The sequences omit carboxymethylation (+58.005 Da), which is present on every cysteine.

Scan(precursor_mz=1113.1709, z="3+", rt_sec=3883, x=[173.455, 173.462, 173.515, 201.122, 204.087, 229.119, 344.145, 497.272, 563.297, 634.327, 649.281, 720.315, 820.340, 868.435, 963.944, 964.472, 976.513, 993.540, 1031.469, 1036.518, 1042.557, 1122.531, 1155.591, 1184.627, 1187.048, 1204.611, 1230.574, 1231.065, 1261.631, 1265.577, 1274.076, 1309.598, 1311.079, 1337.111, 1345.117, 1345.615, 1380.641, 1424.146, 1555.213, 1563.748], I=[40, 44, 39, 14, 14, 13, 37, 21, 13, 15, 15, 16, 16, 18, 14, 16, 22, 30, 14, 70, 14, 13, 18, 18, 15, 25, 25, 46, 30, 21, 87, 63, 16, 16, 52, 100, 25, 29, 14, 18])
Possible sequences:
* VEDFSAAASSEQAQDHTSSQGPAPAYAASGPFR [0.99]
Modifications: none; Molecular formula: C142H209N41O53; Mass error: -0.3 ppm; Matched intensity: 69%; Bonds covered: 17 of 32; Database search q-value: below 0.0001
Interpreted peaks: 201.12 [a2], 229.12 [b2], 344.15 [b3], 563.30 [y5], 634.33 [y6], 649.28 [b6], 720.32 [b7], 868.44 [y8], 1036.52 [y10], 1122.53 [y22^2], 1187.05 [y23^2], 1204.61 [y12], 1230.57 [y24^2], 1231.07 [y24^2 M+1], 1261.63 [y13], 1265.58 [y25-17^2], 1274.08 [y25^2], 1309.60 [y26^2], 1345.12 [y27^2], 1345.62 [y27^2 M+1], 1380.64 [y28^2], 1424.15 [y29^2], 1555.21 [y31^2], 1563.75 [y16]

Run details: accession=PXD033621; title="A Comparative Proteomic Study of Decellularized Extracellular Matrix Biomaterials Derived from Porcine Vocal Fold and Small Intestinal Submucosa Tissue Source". The biological material was derived from Sus scrofa. Vocal fold dECM made by NaCl lysis, nuclease and isopropanol washes, then cryomilling. Lysates run as a single stacking gel band, reduced with DTT, alkylated with iodoacetic acid, trypsin digested. Nano-LC C18 3 h gradient, Orbitrap Fusion, HCD top speed. Recorded for this sample: material: vocal fold; treatment: native (not decellularized). Proteins were proteolysed with trypsin. Measured on Orbitrap Fusion.